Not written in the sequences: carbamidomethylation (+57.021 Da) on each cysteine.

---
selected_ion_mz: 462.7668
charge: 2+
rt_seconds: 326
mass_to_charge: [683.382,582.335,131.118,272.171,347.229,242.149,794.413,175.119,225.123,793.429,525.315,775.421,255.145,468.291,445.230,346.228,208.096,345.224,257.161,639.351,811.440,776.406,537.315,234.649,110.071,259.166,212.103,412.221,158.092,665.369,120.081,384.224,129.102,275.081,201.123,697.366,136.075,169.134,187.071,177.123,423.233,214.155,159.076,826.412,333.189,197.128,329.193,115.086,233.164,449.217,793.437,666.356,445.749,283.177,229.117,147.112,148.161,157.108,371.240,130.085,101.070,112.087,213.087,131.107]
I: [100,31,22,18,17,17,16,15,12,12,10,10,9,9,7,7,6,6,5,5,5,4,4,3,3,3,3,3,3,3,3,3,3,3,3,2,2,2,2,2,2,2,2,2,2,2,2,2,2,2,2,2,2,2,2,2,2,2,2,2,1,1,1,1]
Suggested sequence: LQTGGPVPR
Estimated probability: 99%
Elemental formula: C40H69N13O12
Monoisotopic mass: 923.5189 Da
Error: +0.2 ppm
Neutral mass: 923.519 Da
Order not shown by the fragments: none
Assignments: y1 175.119 | y2 272.171 | y3 371.240 | y4 468.291 | y4(2+) 234.649 | y5 525.315 | y6 582.335 | y7 683.382 | y8 811.440 | b2 242.149 | y1-H2O 157.108 | y1-NH3 158.092 | y2-NH3 255.145 | y7-H2O 665.369 | y7-NH3 666.356 | y7-H2O(2+) 333.189 | y8-H2O 793.429 | y8-NH3 794.413 | b2-NH3 225.123 | a2 214.155 | int TG 159.076 | int PV-CO 169.134 | int PV 197.128 | int GGP 212.103 | immonium Q 101.070 | immonium R-NH3 112.087

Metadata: Enzymatic digestion was performed using trypsin. Instrument used: Orbitrap Fusion Lumos.